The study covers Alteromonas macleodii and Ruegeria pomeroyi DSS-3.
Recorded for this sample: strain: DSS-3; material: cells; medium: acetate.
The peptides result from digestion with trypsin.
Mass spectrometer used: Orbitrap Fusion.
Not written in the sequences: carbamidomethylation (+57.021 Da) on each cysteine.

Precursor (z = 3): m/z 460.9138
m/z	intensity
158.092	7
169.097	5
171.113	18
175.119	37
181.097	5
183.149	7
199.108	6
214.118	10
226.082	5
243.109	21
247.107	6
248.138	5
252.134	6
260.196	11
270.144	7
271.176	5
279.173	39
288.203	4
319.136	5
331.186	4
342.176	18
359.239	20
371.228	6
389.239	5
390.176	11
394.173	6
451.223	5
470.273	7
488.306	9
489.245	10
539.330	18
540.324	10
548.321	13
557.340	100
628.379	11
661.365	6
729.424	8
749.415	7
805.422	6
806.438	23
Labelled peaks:
m/z 175.12: y1
m/z 288.20: y2
m/z 359.24: y3
m/z 557.34: y5
m/z 279.17: y5(2+)
m/z 628.38: y6
m/z 729.42: y7
m/z 214.12: b2
m/z 342.18: b3
m/z 489.25: b4
m/z 158.09: y1-17
m/z 271.18: y2-17
m/z 539.33: y5-18
m/z 169.10: internal AP
m/z 181.10: internal PT-18
m/z 199.11: internal PT
m/z 243.11: internal NQ
m/z 252.13: internal TAP-18
m/z 270.14: internal TAP
m/z 390.18: internal NQF
Peptide call: VNQFYTAPTAIR
Confidence: secure, 99%
Modifications: none
Formula: C63H97N17O18
Monoisotopic mass: 1379.7197 Da
Error: -0.1 ppm
Backbone bonds with an ion: 9 of 11
From protein: Acetyl-coenzyme A synthetase (acs, Q5LSF5)
Protein's organism: Ruegeria pomeroyi
Measured neutral mass: 1379.720 Da
Residues whose order the peaks leave open: V1-N2, P8-T9
Likely also present: IGNFVEIK (2+), giving b2 171.11, y2 260.20, y3 389.24, y4 488.31, y6 749.42, y7 806.44